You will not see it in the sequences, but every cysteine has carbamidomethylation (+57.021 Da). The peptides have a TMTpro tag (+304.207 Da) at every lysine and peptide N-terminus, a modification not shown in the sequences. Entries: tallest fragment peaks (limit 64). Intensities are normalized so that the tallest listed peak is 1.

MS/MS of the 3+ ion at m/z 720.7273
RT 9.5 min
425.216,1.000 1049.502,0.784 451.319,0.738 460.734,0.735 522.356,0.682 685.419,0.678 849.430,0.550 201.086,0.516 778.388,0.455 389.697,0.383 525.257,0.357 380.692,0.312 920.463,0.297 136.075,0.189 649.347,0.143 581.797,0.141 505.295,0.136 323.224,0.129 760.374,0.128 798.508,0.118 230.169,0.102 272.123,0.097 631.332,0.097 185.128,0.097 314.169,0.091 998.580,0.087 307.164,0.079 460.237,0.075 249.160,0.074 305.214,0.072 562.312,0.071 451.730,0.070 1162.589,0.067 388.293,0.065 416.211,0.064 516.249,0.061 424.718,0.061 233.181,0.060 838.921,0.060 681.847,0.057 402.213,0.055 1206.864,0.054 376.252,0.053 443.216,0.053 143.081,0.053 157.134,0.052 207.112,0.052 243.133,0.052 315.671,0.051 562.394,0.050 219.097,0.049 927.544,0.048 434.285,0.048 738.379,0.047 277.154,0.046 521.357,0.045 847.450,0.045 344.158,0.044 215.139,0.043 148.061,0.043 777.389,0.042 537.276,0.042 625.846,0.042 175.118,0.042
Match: AEGSEAAELAEIYAK
Probability correct: 99%
PTMs: only the fixed ones | Monoisotopic mass: 2159.1607 Da | Source protein: ATP-binding cassette sub-family F member 3 (ABCF3, Q9NUQ8) | Residues: 280-294 | Species: Homo sapiens | Measured neutral mass: 2159.160 Da
Assigned peaks: imm Y (136.075), int(AA) (143.081), int(LA-CO) (157.134), int(LA) (185.128), int(EA) (201.086), int(EL-CO) (215.139), int(EL) (243.133), int(IY-CO) (249.160), int(EAA) (272.123), int(IY) (277.154), whole tag (305.214), int(AEL) (314.169), b1 (376.252), int(ELAE) (443.216), y1 (451.319), b2 (505.295), y2 (522.356), b3 (562.312), b4-H2O (631.332), b4 (649.347), y3 (685.419), b5-H2O (760.374), b5 (778.388), y4 (798.508), b6 (849.430), b7 (920.463), y5 (927.544), y6 (998.580), b8 (1049.502), b9 (1162.589)

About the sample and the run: Material from Homo sapiens was analysed. Sample details: run type: fraction series; material: spinal cord tissue; extract: high-pH reversed-phase peptide fraction; fraction: 54. Digestion was done with trypsin. Instrument: Orbitrap Astral (fragmentation by HCD).